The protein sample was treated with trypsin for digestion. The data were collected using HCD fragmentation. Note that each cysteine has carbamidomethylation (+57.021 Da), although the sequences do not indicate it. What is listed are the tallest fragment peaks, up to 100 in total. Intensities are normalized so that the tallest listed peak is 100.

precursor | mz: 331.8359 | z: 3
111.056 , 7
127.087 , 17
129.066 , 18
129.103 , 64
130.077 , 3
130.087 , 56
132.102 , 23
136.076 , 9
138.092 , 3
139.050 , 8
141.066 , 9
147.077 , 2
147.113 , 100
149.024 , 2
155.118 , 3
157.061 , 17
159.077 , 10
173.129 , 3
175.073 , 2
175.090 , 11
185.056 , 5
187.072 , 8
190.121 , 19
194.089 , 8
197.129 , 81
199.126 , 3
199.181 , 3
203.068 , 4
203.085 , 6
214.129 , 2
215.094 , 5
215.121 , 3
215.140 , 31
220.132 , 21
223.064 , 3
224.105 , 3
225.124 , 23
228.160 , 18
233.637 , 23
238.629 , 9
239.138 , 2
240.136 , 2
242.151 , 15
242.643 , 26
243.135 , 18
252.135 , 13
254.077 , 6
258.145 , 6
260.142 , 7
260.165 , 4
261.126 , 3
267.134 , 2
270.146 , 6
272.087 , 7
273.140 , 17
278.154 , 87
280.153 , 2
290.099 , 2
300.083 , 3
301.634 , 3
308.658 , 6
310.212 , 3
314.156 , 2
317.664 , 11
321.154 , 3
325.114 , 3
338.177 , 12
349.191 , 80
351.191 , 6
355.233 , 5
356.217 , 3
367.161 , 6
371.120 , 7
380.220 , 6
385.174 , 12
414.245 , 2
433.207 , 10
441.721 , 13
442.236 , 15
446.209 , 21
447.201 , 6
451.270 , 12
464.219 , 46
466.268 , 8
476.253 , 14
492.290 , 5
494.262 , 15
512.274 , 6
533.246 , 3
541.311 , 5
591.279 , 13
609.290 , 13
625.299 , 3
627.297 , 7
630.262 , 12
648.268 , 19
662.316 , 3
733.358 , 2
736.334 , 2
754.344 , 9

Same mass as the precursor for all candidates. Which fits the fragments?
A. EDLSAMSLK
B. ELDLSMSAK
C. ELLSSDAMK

C fits best. Looking at matched b and y ions, we get 1 for A, 2 for B and 6 for C.

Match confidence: firm
Peaks accounted for: 129.103 y1-H2O, 130.087 y1-NH3, 147.113 y1, 215.140 a2, 225.124 b2-H2O, 243.135 b2, 260.142 y2-H2O, 261.126 y2-NH3, 272.087 SSD-H2O internal, 278.154 y2, 290.099 SSD internal, 349.191 y3, 356.217 b3, 446.209 y4-H2O, 464.219 y4, 512.274 b5-H2O, 627.297 b6-H2O, 733.358 y7-H2O